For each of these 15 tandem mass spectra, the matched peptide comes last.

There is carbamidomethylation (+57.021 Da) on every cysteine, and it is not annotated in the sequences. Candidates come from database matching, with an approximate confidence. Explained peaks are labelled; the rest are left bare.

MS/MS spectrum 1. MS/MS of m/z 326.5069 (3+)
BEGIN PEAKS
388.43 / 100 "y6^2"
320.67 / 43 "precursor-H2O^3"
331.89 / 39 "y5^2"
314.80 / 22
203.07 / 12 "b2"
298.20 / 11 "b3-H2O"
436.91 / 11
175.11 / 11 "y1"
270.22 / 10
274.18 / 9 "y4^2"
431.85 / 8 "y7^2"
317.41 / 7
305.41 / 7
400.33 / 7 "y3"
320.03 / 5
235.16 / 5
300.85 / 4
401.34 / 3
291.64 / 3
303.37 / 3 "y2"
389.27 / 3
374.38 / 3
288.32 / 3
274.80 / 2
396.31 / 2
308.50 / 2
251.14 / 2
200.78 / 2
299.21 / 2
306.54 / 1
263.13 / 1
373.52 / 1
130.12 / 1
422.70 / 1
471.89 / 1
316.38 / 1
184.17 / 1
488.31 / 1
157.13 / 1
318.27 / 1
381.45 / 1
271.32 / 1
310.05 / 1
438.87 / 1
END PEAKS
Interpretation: DSLDFPKR [0.99]
Modifications: none
Matched intensity: 68%
Bonds covered: 7 of 7

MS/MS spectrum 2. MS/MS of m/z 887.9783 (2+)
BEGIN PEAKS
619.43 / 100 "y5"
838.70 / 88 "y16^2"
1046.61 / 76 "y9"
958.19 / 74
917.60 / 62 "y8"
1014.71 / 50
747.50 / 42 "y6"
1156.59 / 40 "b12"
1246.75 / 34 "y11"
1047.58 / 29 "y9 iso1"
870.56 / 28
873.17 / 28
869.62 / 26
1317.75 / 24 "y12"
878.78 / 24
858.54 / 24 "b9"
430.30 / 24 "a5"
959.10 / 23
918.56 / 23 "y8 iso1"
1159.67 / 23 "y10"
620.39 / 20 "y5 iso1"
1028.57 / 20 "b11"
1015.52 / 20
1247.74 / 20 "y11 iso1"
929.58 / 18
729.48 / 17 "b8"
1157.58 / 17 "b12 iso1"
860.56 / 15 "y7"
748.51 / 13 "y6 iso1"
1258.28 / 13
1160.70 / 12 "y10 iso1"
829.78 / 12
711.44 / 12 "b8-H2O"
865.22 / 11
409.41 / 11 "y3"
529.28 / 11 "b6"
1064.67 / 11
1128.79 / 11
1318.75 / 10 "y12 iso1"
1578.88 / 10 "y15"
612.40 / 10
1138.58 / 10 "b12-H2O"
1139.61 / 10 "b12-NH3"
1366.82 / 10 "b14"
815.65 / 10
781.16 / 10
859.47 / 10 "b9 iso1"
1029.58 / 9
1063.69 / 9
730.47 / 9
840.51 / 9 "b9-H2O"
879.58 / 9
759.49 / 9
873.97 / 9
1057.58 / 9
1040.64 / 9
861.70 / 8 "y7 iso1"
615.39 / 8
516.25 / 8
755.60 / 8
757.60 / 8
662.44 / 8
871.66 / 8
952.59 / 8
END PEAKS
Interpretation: VPGGFASIEGLQPIFSR [0.99]
Modifications: none
Matched intensity: 62%
Bonds covered: 11 of 16

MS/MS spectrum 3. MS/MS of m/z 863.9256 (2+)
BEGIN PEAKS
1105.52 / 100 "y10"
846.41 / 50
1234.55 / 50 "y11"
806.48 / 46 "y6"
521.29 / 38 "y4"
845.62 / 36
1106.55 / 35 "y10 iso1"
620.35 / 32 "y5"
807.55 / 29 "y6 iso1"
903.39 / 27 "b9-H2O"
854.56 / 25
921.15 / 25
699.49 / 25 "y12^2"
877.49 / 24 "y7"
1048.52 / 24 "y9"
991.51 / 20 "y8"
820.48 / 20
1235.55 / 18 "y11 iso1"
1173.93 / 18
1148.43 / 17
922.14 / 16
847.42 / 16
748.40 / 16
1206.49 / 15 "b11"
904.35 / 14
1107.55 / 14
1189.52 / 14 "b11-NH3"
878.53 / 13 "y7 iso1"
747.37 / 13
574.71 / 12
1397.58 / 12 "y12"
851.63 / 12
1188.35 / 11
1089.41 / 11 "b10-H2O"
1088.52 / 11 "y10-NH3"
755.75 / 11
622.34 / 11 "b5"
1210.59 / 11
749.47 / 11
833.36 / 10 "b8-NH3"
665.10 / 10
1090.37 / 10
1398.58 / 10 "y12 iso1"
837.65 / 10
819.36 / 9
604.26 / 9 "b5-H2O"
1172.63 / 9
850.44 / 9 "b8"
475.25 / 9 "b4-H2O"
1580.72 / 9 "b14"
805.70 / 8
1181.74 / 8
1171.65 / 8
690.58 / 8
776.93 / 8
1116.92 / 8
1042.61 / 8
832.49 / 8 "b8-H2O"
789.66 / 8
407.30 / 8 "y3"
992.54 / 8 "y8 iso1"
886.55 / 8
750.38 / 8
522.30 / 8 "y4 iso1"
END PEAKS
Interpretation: ESLYEGGNAWVNFLK [0.99]
Modifications: none
Matched intensity: 57%
Bonds covered: 11 of 14

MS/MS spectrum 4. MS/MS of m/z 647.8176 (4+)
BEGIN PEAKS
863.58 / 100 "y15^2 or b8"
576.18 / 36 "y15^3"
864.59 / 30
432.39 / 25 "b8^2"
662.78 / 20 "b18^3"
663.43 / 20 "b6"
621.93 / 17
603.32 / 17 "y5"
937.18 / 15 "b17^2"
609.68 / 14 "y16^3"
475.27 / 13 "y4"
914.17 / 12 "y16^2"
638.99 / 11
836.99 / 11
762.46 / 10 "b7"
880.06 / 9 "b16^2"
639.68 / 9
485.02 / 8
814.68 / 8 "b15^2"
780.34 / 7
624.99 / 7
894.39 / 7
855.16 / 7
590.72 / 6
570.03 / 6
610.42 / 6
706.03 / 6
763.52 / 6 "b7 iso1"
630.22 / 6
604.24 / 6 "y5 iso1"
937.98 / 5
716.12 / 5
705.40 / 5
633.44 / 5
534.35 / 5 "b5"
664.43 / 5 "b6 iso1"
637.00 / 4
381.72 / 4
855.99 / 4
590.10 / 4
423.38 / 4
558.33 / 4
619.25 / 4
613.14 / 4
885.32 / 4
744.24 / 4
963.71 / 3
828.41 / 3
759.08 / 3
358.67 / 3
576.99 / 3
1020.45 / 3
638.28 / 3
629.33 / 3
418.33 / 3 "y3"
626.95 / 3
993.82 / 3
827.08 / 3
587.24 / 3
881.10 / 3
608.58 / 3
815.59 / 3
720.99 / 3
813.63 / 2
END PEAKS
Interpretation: HSLPVEVTPSDSHQLMNIQGQDR [0.99]
Modifications: none
Matched intensity: 56%
Bonds covered: 10 of 22

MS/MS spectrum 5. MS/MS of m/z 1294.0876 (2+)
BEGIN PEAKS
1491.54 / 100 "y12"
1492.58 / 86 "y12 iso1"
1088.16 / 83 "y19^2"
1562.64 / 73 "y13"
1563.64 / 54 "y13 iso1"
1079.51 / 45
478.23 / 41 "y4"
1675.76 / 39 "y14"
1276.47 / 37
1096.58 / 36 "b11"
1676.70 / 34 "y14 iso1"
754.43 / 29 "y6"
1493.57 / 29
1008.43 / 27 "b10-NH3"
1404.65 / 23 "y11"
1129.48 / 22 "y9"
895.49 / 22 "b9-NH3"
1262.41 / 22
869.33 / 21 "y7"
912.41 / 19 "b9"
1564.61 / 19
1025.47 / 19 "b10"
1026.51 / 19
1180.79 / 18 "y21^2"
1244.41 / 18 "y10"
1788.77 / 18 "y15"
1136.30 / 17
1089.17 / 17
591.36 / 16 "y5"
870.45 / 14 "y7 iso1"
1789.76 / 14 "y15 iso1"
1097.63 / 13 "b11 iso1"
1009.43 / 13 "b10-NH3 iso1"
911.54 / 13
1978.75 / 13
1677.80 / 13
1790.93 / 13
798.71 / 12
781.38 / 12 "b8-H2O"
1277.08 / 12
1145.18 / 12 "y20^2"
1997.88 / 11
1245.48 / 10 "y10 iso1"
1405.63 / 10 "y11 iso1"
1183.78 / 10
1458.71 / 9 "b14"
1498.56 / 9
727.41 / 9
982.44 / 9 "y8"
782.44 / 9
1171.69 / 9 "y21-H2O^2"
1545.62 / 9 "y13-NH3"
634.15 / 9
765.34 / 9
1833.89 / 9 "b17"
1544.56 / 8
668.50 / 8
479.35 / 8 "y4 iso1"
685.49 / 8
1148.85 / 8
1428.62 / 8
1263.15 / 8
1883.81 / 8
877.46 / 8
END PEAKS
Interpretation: NIANPTGMLLASCDM(ox)LDYIGCNK [0.99]
Modifications: oxidation on M15
Matched intensity: 70%
Bonds covered: 15 of 22

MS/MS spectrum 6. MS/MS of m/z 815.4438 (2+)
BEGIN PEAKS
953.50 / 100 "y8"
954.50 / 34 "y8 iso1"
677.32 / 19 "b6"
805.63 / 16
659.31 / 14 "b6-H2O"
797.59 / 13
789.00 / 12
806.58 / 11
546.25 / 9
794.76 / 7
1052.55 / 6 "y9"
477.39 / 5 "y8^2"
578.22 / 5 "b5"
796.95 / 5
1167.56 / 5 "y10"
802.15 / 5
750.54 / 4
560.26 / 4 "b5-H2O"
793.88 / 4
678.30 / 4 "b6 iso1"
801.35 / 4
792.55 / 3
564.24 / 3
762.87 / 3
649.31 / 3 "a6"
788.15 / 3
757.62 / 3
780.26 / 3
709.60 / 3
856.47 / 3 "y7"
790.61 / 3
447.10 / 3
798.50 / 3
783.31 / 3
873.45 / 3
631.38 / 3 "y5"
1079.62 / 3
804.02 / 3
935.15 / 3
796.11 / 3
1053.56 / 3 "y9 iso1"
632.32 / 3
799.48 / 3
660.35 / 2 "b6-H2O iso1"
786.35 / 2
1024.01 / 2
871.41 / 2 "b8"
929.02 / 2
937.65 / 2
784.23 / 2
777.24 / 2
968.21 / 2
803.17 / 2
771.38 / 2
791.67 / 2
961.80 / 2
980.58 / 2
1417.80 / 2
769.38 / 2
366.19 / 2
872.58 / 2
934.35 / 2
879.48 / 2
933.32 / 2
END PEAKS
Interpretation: VLSYDVPPQEILTR [0.99]
Modifications: none
Matched intensity: 54%
Bonds covered: 6 of 13

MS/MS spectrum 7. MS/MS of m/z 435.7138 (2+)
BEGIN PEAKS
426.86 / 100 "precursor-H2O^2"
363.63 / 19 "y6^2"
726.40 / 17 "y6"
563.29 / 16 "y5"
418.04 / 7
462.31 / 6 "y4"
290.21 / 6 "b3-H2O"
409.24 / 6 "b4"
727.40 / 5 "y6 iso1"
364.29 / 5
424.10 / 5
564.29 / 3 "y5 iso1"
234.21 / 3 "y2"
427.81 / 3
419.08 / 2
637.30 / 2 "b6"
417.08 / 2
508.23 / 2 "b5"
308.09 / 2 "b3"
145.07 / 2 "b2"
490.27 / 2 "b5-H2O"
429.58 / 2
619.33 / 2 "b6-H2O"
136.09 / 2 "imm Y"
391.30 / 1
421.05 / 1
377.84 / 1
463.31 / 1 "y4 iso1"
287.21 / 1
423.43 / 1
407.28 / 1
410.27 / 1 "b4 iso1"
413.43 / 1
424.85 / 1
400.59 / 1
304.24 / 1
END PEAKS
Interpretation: GSYTVESK [0.99]
Modifications: none
Matched intensity: 84%
Bonds covered: 5 of 7

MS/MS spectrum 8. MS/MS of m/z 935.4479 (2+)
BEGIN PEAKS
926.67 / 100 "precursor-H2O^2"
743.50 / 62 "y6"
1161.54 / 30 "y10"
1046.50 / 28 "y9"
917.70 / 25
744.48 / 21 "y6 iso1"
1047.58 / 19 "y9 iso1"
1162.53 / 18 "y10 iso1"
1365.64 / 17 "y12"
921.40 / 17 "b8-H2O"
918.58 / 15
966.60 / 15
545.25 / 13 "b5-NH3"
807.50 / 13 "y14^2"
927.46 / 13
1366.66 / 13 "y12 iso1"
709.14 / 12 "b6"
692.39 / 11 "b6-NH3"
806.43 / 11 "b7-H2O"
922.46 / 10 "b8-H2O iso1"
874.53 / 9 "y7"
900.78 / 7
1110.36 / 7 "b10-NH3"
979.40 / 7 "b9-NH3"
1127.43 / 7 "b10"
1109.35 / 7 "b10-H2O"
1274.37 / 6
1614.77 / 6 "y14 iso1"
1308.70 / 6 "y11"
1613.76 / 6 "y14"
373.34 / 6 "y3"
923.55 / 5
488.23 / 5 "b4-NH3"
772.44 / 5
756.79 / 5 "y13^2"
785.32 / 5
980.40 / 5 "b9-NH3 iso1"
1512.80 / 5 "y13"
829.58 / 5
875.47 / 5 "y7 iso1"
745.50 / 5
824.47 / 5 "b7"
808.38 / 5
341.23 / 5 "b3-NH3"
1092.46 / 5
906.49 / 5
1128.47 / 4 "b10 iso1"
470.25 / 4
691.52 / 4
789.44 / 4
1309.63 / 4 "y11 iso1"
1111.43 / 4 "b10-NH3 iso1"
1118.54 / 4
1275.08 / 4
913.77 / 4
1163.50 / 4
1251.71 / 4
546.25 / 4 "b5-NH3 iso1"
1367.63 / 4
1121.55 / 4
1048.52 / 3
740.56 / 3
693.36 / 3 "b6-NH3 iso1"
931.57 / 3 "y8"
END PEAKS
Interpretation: QQTFGFDDGMPCILLK [0.99]
Modifications: only the fixed ones
Matched intensity: 75%
Bonds covered: 10 of 15

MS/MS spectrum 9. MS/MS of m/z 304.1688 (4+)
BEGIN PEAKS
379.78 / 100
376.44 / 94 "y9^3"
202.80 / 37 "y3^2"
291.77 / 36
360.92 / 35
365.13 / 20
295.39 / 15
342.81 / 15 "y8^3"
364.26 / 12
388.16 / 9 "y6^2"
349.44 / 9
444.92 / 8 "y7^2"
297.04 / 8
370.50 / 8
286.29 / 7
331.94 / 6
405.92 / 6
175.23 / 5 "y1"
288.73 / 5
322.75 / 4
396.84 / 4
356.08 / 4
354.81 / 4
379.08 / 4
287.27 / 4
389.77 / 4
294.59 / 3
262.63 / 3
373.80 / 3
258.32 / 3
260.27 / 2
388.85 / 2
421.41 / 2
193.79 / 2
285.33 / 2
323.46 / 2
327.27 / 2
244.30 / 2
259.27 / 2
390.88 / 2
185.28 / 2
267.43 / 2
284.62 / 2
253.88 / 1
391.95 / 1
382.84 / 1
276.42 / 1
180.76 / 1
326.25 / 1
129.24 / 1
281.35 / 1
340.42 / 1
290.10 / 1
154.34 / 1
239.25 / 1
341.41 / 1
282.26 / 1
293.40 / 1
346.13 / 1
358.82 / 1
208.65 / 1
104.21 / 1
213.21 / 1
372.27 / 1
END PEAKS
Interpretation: STHLLEETKR [0.99]
Modifications: none
Matched intensity: 32%
Bonds covered: 6 of 9

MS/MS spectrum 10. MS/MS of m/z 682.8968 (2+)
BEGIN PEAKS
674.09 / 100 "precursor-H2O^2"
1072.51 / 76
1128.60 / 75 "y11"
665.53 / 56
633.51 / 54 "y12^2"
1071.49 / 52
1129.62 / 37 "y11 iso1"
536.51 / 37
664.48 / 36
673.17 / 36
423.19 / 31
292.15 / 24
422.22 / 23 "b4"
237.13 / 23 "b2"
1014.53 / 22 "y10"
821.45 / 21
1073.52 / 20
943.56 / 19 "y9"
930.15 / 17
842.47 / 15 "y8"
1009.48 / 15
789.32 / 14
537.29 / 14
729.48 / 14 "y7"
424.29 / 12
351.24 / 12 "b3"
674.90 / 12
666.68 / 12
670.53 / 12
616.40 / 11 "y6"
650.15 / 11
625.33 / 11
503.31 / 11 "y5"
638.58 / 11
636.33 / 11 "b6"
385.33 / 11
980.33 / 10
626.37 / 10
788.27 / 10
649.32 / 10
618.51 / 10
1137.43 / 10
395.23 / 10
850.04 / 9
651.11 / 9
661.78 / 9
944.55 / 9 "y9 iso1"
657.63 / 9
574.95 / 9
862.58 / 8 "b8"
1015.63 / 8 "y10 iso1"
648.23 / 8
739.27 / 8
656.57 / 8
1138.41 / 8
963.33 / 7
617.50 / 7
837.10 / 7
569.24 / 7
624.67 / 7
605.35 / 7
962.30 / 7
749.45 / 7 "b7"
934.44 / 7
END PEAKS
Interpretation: VHNATLILAEGVK [0.99]
Modifications: none
Matched intensity: 38%
Bonds covered: 8 of 12

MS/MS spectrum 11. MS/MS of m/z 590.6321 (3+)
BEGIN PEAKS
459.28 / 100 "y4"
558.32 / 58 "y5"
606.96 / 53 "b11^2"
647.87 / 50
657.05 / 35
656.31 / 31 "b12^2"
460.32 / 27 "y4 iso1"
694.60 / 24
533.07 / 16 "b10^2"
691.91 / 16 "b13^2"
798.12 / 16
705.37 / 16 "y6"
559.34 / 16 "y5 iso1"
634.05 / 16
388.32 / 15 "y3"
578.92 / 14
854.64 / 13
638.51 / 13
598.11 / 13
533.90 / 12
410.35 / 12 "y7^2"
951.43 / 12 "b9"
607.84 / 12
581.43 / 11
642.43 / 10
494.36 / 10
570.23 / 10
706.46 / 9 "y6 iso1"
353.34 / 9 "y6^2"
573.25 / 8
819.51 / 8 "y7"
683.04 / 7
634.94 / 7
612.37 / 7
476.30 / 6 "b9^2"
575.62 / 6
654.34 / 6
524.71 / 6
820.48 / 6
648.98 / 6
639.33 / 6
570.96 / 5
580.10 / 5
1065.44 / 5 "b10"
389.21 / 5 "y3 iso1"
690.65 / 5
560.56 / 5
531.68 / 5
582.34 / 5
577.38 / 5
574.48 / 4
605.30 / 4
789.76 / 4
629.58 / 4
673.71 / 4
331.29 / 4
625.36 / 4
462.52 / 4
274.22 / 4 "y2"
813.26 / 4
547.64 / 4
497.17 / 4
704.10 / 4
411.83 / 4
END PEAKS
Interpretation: KTSTAEDFANFVANVR [0.90]
Modifications: none
Matched intensity: 50%
Bonds covered: 6 of 15

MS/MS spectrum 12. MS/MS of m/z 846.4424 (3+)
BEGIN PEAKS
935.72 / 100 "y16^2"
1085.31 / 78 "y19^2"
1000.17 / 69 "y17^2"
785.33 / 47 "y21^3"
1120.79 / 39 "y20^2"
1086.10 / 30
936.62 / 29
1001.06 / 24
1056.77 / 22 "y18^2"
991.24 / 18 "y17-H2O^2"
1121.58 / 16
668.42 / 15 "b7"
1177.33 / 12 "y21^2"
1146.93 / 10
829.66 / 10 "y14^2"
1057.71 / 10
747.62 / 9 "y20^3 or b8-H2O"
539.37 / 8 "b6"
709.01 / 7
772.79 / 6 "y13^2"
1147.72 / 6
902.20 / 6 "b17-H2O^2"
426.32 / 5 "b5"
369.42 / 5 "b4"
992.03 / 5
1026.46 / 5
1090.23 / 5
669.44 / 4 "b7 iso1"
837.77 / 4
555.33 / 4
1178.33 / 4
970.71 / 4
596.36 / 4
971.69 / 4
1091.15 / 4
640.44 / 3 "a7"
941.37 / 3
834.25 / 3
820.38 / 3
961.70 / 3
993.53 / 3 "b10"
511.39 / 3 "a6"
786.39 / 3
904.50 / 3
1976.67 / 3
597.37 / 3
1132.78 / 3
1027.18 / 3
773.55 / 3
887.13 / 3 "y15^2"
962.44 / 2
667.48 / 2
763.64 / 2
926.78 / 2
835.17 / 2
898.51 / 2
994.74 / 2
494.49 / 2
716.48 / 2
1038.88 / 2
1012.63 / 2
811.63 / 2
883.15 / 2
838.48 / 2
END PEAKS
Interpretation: AILAGIEPDIPECEAQIAELKEK [0.90]
Modifications: only the fixed ones
Matched intensity: 67%
Bonds covered: 9 of 22

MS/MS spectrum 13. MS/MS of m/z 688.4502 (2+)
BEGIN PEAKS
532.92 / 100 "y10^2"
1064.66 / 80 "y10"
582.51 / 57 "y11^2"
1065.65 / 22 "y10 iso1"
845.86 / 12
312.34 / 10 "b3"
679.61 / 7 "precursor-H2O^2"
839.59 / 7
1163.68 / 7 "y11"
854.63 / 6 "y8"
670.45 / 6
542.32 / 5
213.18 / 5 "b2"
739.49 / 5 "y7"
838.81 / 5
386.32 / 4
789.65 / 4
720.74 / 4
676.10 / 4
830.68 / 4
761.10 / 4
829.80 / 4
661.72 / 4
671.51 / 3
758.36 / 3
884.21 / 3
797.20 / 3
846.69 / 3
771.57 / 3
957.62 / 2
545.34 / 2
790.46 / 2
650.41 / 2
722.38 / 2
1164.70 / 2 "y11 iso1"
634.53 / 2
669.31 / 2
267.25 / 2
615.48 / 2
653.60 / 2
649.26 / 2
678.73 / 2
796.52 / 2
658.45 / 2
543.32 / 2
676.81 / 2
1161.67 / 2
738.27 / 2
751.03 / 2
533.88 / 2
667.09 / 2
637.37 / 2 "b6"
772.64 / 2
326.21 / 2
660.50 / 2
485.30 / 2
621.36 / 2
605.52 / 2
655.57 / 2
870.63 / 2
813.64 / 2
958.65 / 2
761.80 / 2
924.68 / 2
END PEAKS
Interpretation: VIVPIDPVLAVLK [0.90]
Modifications: none
Matched intensity: 67%
Bonds covered: 4 of 12

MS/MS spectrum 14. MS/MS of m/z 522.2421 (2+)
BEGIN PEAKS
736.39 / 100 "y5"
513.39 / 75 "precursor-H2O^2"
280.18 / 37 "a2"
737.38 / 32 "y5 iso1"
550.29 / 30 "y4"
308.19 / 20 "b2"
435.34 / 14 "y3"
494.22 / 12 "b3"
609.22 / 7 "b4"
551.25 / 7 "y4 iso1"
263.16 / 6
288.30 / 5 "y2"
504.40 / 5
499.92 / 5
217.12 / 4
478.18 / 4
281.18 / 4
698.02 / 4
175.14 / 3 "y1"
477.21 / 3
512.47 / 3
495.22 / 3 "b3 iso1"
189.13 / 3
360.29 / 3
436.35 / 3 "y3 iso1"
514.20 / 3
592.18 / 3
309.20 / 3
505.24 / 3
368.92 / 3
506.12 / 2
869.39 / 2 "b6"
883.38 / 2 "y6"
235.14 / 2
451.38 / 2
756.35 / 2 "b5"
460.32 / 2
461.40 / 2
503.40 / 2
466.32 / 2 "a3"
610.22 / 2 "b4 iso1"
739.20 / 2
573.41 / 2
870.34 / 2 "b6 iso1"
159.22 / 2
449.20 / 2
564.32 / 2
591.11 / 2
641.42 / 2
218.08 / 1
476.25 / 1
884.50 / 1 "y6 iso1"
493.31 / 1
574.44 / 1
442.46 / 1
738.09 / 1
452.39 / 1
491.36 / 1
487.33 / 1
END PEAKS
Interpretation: CFWDFLR [0.99]
Modifications: only the fixed ones
Matched intensity: 80%
Bonds covered: 6 of 6

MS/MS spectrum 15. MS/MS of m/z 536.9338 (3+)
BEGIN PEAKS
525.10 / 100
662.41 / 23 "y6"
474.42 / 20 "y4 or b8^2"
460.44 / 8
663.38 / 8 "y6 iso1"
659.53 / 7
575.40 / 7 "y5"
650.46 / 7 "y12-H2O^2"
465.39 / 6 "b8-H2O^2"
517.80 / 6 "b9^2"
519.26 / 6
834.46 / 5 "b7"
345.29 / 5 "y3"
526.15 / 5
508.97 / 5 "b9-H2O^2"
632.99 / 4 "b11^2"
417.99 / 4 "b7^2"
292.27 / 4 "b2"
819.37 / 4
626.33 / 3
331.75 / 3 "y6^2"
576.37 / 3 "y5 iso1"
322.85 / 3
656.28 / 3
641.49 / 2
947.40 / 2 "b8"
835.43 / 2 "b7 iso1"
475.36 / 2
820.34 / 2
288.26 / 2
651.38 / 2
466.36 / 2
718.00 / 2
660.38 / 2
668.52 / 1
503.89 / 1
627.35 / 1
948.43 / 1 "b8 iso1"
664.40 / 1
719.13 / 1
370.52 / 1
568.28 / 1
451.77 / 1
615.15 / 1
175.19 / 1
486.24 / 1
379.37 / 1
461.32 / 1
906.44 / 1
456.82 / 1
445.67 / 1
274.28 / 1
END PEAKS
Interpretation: YKPDTNDLSTEAVR [0.99]
Modifications: none
Matched intensity: 40%
Bonds covered: 5 of 13

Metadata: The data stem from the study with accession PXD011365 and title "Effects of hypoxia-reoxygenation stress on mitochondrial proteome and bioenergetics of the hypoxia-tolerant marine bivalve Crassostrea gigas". This one is from Magallana gigas. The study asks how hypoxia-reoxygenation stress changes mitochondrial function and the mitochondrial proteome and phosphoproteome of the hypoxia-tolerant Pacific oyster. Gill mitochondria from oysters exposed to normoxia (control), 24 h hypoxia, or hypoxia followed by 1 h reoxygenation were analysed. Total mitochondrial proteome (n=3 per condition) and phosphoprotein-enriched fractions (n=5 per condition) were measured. The proteins had been digested by trypsin. MS2 resolution: low (0.5 m/z tolerance).